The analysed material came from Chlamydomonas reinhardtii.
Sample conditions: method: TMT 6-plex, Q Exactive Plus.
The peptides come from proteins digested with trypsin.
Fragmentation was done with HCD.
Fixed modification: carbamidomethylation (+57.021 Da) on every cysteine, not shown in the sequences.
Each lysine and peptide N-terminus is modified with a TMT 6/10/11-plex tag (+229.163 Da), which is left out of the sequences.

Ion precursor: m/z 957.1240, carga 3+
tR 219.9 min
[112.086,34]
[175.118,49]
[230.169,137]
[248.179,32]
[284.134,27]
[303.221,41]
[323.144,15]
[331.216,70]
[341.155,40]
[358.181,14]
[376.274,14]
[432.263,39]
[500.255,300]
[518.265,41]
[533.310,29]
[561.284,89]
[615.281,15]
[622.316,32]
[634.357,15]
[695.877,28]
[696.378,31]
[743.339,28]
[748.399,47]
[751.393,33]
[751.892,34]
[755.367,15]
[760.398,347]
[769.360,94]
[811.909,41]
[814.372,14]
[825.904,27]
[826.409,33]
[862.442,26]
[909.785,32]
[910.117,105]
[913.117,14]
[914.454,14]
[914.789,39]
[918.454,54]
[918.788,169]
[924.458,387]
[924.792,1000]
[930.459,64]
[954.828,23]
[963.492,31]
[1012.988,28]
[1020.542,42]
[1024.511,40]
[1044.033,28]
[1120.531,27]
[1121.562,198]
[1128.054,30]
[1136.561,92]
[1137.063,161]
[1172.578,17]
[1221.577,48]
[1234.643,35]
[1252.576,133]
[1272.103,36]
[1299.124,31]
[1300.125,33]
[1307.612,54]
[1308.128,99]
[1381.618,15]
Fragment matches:
| m/z | ion |
|---|---|
| 175.12 | y1 |
| 331.22 | b1 |
| 432.26 | b2 |
| 533.31 | b3 |
| 634.36 | b4 |
| 748.40 | b5 |
| 862.44 | b6 |
| 963.49 | b7 |
| 1252.58 | b10 |
| 1381.62 | b11 |
| 769.36 | b12++ |
| 825.90 | b13++ |
| 1136.56 | b20++ |
| 358.18 | y4-H3PO4 |
| 500.26 | y6-H3PO4 |
| 615.28 | y7-H3PO4 |
| 743.34 | y9-H3PO4 |
| 814.37 | y10-H3PO4 |
| 1024.51 | y12-H3PO4 |
| 1121.56 | y13-H3PO4 |
| 561.28 | y13-H3PO4++ |
| 1234.64 | y14-H3PO4 |
| 695.88 | y15-H3PO4++ |
| 760.40 | y16-H3PO4++ |
| 1120.53 | b9-NH3 |
| 1128.05 | b20-NH3++ |
| 1299.12 | b25-H3PO4++ |
| 303.22 | a1 |
| 924.46 | precursor-H3PO4+++ |
| 112.09 | R-NH3 immonium |
| 230.17 | intact tag |
| 696.38 | y15-H3PO4++ isotope |
| 826.41 | b13++ isotope |
| 924.79 | precursor-H3PO4+++ isotope |
| 1137.06 | b20++ isotope |
Top hit: TTTTNNTSSDERLPPLAGADAAGGS[Phospho]R
Probability: 0.99
Mods: phosphorylation on S25
Formula: C110[13C]4H191N35[15N]O48P
Theoretical neutral mass: 2868.3454 Da
Precursor error: +1.7 ppm
Matched intensity: 75%
Observed mass: 2868.350 Da